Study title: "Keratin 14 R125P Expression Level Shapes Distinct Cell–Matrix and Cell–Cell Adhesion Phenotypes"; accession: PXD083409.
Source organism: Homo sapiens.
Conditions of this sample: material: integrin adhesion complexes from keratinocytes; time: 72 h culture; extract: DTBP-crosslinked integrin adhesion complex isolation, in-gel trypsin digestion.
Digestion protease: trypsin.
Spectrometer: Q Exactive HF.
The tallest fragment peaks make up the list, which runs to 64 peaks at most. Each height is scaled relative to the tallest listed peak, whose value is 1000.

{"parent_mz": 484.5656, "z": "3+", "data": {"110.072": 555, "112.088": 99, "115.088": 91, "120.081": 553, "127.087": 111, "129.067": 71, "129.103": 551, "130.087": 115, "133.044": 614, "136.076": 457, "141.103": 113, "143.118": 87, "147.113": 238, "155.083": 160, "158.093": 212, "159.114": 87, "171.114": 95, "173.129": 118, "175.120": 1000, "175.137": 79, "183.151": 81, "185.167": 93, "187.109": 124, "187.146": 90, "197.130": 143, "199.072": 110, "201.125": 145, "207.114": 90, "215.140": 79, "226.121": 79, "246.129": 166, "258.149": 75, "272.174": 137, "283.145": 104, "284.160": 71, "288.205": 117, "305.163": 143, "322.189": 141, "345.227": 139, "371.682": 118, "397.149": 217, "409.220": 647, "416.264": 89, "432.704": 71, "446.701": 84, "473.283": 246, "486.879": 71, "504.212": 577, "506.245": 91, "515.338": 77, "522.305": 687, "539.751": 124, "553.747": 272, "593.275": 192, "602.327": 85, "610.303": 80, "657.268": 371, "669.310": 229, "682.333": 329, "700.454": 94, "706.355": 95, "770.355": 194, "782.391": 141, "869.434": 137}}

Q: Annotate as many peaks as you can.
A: 110.07 imm. H, 112.09 imm. R-NH3, 120.08 imm. F, 133.04 imm. C(cam), 158.09 y1-NH3, 175.12 y1, 197.13 b2-CH4SO, 305.16 y2-NH3, 322.19 y2, 397.15 int. HSGD, 409.22 y3, 522.31 y4, 657.27 b6, 682.33 y5, 706.36 b7-CH4SO, 770.36 b7

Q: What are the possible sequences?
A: LM[+15.9949]HSGDLC[+57.0215]LSFR (secure)

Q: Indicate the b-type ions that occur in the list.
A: b6 and b7.

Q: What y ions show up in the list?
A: y1, y2, y3, y4 and y5.

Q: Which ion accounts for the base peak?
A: The signal at m/z 175.120 corresponds to y1, namely the last residue (R), charge 1+.

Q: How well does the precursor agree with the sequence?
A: Calculation gives m/z 484.5638, hence an error of +3.6 ppm.